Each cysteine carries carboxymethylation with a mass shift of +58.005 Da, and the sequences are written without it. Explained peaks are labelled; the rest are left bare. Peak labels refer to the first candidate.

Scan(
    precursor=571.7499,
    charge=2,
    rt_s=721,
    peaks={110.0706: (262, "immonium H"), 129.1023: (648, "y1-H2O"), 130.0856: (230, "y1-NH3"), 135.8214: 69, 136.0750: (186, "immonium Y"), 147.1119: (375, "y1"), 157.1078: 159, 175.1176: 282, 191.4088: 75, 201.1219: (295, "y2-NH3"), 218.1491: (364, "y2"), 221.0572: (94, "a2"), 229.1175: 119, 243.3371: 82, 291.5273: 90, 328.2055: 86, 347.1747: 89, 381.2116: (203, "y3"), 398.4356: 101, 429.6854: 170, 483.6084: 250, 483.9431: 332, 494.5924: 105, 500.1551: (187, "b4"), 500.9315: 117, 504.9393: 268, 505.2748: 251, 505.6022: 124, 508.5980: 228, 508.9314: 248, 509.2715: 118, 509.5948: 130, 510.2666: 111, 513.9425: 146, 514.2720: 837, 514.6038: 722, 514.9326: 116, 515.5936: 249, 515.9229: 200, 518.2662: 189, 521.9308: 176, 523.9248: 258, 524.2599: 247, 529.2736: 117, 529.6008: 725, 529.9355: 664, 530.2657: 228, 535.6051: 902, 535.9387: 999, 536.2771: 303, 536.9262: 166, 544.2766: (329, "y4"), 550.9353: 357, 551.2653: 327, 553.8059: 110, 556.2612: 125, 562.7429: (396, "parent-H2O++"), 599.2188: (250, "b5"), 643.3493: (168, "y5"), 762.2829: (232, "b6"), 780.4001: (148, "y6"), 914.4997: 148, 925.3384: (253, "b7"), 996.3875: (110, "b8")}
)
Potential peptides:
1. CSNHVYYAK (0.99)
Formula: C50H71N13O16S
Theoretical neutral mass: 1141.4862 Da
Mass error: -0.9 ppm
Bonds covered: 6 of 8
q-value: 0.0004
Protein match: Acrosin-binding protein (ACRBP, Q8NEB7)
Position in protein: 111-119
Protein's organism: Homo sapiens
Neutral mass: 1141.485 Da
Order not fixed by the main ion series: C1-N3

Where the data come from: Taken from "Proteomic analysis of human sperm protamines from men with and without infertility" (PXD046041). Origin (species): Homo sapiens. Experimental condition: material: sperm; extract: acid-extracted protamines, gel bands of protamine 1 and 2. The protein sample was treated with trypsin for digestion. Which instrument? Orbitrap Fusion Lumos.